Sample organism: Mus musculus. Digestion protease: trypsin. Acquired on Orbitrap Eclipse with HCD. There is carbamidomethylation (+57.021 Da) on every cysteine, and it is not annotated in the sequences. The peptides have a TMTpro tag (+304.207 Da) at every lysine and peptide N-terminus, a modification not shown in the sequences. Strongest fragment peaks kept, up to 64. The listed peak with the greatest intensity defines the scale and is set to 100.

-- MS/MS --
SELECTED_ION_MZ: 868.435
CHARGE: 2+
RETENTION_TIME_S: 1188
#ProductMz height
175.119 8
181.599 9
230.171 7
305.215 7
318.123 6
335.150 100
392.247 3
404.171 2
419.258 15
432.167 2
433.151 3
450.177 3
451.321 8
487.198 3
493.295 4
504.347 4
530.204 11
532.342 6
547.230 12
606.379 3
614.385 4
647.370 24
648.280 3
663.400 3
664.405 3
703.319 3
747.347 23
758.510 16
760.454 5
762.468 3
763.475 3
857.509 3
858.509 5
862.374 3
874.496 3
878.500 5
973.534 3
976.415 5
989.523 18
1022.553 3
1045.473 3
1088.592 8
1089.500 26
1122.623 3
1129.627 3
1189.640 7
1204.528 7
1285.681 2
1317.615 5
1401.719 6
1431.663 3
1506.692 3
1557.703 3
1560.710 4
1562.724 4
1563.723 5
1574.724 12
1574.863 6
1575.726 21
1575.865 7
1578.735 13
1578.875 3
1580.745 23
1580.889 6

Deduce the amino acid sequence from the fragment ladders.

Precursor m/z 868.435 at 2+ works out to 1734.855 Da neutral mass.

y series (read from the C-terminus; start 19.018, water plus a proton):
y1 175.119: +156.101 = R
y2 335.150: +160.031 = C(+57.02)
y3 450.177: +115.027 = perhaps D
y4 547.230: +97.053 = P
y5 648.280: +101.050 = T
y6 747.347: +99.067 = V
y7 862.374: +115.027 = D
y8 976.415: +114.041 = N
y9 1089.500: +113.085 = L/I
y10 1204.528: +115.028 = D
y11 1317.615: +113.087 = L/I
The whole peptide (MH+) lies 418.25 above the last y ion, matching N with the terminal +304.21

The b-ion series, read from the N-terminus, with a start of 1.007 (one proton):
b1 419.258: +418.251 = N with the terminal +304.21
b2 532.342: +113.084 = L/I
b3 647.370: +115.028 = D
b4 760.454: +113.084 = L/I
b5 874.496: +114.042 = N
b6 989.523: +115.027 = D
b7 1088.592: +99.069 = V
b8 1189.640: +101.048 = T
b10 1401.719: +212.079 = a mass that would fit D + P
Gap between the last b ion and the whole peptide (MH+, less water): 316.13 = a mass that would fit C(+57.02) + R

Partial sequence: NLDLNDVTP{115.027}CR. Each L may be isoleucine.

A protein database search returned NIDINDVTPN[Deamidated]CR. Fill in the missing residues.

Gap 115.027 -> N[Deamidated] (115.027)
Total: 1734.853 Da calculated, 1734.855 Da from the precursor.

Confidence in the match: 99%
Ion assignments: y1 175.119, y2 335.150, y3 450.177, y4 547.230, y5 648.280, y6 747.347, y7 862.374, y8 976.415, y9 1089.500, y10 1204.528, y11 1317.615, b1 419.258, b2 532.342, b3 647.370, b4 760.454, b5 874.496, b6 989.523, b7 1088.592, b8 1189.640, b10 1401.719, y2-NH3 318.123, y3-H2O 432.167, y3-NH3 433.151, y4-NH3 530.204, a2 504.347, tag ion 305.215